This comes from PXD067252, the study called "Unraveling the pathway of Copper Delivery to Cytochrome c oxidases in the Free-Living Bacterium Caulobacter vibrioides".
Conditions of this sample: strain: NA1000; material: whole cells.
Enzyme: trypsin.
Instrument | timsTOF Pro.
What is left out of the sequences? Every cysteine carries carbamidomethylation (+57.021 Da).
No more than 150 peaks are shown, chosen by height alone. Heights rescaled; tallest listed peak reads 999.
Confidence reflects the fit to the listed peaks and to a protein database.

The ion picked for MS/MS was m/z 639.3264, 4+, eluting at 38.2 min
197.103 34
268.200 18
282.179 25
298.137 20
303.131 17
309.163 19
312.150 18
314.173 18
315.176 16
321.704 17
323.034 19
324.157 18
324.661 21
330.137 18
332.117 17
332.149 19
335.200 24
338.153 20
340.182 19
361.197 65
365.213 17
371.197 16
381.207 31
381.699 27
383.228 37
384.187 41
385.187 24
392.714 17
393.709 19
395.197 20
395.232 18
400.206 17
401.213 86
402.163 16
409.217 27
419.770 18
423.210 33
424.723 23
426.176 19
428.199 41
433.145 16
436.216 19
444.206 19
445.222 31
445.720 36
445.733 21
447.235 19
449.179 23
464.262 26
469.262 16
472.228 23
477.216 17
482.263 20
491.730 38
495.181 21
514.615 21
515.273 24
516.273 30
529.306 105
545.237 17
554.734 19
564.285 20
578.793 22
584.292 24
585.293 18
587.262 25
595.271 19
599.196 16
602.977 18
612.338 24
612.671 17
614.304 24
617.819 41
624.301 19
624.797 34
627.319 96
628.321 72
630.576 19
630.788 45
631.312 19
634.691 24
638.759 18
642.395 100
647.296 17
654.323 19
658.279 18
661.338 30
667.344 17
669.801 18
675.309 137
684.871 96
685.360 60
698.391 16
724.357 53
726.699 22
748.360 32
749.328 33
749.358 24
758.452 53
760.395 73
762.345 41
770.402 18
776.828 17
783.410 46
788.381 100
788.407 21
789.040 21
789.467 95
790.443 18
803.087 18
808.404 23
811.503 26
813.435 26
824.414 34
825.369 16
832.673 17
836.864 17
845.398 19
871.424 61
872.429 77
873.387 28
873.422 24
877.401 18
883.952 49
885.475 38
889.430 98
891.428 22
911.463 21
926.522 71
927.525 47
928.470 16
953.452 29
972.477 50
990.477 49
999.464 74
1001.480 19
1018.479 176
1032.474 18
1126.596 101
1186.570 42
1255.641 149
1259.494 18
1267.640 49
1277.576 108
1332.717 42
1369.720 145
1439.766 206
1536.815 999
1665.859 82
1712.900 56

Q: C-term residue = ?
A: Residue: arginine (R).

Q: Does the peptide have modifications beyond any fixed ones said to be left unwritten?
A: None to report.

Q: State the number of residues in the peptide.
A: Peptide length = 22 residues.

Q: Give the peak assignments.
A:
| m/z | ion |
|---|---|
| 401.213 | y3 |
| 529.306 | y4 |
| 642.395 | y5 |
| 321.704 | y5²⁺ |
| 789.467 | y6 |
| 395.232 | y6²⁺ |
| 926.522 | y7 |
| 1126.596 | y9 |
| 1255.641 | y10 |
| 684.871 | y11²⁺ |
| 1439.766 | y12 |
| 1536.815 | y13 |
| 1665.859 | y14 |
| 883.952 | y15²⁺ |
| 803.087 | y21³⁺ |
| 361.197 | b3 |
| 515.273 | b5 |
| 675.309 | b6 |
| 338.153 | b6²⁺ |
| 788.381 | b7 |
| 889.430 | b8 |
| 445.222 | b8²⁺ |
| 1018.479 | b9 |
| 1186.570 | b11 |
| 384.187 | y3-NH3 |
| 760.395 | y13-NH3²⁺ |
| 824.414 | y14-H2O²⁺ |
| 658.279 | b6-NH3 |
| 871.424 | b8-H2O |
| 436.216 | b8-H2O²⁺ |
| 990.477 | a9 |
| 282.179 | internal PAL |
| 314.173 | internal ALE |
| 428.199 | internal PGCL |
| 482.263 | internal PALEA |
| 385.187 | y3-NH3+i |
| 927.525 | y7+i |

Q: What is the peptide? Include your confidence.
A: FGRPGCLTEPALEAEHFIKPER
P(correct): 0.99
Competing matches: nothing close

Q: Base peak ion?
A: That's y13 at m/z 1536.815, in other words the last 13 residues (PALEAEHFIKPER), charge 1+.

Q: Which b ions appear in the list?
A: b3, b5, b6, b7, b8, b9 and b11.

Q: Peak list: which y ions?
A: y3, y4, y5, y6, y7, y9, y10, y11, y12, y13, y14, y15 and y21.